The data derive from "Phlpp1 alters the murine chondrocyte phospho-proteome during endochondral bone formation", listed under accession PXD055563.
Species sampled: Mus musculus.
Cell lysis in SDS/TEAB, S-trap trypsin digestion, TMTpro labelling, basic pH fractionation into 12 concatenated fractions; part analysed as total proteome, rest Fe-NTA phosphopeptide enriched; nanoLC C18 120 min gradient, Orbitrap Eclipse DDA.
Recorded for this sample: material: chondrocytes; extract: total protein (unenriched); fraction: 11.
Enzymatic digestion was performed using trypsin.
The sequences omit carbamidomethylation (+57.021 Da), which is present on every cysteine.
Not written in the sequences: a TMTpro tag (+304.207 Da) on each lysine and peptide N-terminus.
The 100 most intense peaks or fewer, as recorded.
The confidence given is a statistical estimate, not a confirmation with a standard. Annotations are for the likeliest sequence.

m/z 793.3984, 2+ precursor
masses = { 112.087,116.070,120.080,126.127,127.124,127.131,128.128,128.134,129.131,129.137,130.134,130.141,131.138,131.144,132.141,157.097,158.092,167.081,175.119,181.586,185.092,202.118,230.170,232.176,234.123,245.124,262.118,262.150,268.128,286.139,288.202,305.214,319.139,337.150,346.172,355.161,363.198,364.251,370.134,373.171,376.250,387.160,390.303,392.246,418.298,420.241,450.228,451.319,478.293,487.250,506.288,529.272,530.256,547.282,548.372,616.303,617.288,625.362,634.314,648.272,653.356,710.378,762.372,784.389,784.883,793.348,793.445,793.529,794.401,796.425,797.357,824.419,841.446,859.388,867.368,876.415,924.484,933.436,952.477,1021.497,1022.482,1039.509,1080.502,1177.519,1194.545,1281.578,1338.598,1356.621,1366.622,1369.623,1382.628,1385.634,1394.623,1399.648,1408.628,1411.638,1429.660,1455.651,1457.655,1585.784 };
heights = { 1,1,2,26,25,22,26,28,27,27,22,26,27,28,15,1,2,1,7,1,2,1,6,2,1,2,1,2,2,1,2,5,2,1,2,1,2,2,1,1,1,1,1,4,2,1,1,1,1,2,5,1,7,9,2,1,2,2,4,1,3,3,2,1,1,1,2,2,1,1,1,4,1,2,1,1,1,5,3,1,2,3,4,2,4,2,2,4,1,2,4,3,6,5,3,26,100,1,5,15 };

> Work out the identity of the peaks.
175.12,y1 +R
262.15,y2 +S
363.20,y3 +T
450.23,y4 +S
547.28,y5 +P
634.31,y6 +S
762.37,y7 +Q
876.42,y8 +N
933.44,y9 +G
1080.50,y10 +F
1194.55,y11 +N
392.25,b1 +S
506.29,b2 +N
653.36,b3 +F
710.38,b4 +G
824.42,b5 +N
952.48,b6 +Q
1039.51,b7 +S
158.09,y1-NH3
245.12,y2-NH3
346.17,y3-NH3
529.27,y5-H2O
530.26,y5-NH3
616.30,y6-H2O
617.29,y6-NH3
859.39,y8-NH3
1177.52,y11-NH3
1021.50,b7-H2O
1022.48,b7-NH3
364.25,a1
478.29,a2
625.36,a3
796.43,a5
924.48,a6
784.39,precursor-H2O++
1585.78,precursor
268.13,PST-H2O internal
286.14,PST internal
319.14,NFG internal
373.17,SPST internal
387.16,GNQS internal
112.09,immonium R-NH3
120.08,immonium F
305.21,whole tag
126.13,reporter ion
127.12,reporter ion
127.13,reporter ion
128.13,reporter ion
128.13,reporter ion
129.13,reporter ion
129.14,reporter ion
130.13,reporter ion
130.14,reporter ion
131.14,reporter ion
131.14,reporter ion
132.14,reporter ion
784.88,precursor-H2O++ isotope

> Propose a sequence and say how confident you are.
SNFGNQSPSTSR (firm, 99%)

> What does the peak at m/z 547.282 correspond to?
For m/z 547.282, the assignment is y5: the last 5 residues (PSTSR), charge 1+.

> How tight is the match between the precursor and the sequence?
+0.4 ppm, based on a calculated m/z of 793.3981.

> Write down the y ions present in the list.
y1, y2, y3, y4, y5, y6, y7, y8, y9, y10 and y11.